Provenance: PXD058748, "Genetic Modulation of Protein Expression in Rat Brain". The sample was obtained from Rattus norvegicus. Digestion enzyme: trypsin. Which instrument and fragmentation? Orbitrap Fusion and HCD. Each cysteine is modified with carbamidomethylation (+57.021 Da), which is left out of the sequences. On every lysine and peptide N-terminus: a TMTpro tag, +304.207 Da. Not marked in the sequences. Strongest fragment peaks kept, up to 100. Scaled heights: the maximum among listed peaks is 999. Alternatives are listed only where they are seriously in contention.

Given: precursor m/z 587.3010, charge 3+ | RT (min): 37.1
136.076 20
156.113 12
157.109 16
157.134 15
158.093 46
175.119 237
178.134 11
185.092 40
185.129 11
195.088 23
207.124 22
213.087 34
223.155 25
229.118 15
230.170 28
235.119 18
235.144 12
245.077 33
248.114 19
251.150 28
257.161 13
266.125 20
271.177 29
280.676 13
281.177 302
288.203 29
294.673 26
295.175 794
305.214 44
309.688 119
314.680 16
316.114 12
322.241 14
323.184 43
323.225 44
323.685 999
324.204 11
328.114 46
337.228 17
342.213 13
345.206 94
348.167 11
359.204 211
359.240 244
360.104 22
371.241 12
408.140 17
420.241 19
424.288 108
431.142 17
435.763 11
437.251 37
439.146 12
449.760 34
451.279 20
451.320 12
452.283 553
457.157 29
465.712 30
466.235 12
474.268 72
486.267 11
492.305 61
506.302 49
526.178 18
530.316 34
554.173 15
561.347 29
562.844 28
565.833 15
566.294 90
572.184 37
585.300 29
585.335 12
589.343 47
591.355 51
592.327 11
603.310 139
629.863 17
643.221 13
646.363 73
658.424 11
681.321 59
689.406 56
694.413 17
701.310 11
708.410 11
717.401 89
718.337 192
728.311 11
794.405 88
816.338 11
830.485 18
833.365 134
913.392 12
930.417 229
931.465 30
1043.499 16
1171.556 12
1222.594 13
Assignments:
175.12: y1+
288.20: y2+
359.24: y3+
474.27: y4+
603.31: y5+
718.34: y6+
833.37: y7+
930.42: y8+
465.71: y8++
1043.50: y9+
1171.56: y11+
452.28: b1+
589.34: b2+
295.18: b2++
646.36: b3+
323.69: b3++
717.40: b4+
359.20: b4++
830.49: b5+
157.11: y1-H2O+
158.09: y1-NH3+
271.18: y2-NH3+
342.21: y3-NH3+
585.30: y5-H2O+
701.31: y6-NH3+
816.34: y7-NH3+
913.39: y8-NH3+
314.68: b3-H2O++
424.29: a1+
561.35: a2+
689.41: a4+
157.13: internal AL-CO
185.09: internal PD-CO
185.13: internal AL
195.09: internal HG
213.09: internal PD
245.08: internal DE
266.13: internal HGA
316.11: internal EDA
328.11: internal PDD
360.10: internal DDE
431.14: internal DEDA
457.16: internal PDDE
572.18: internal PDDED
643.22: internal PDDEDA
305.21: tag ion
Possible peptides: {"FHGALPDDEDALR": "almost certain"}
Elemental formula: C71[13C]7H119N19[15N]2O25; Calculated monoisotopic mass: 1758.8862 Da; Cleavages seen: 12 of 12; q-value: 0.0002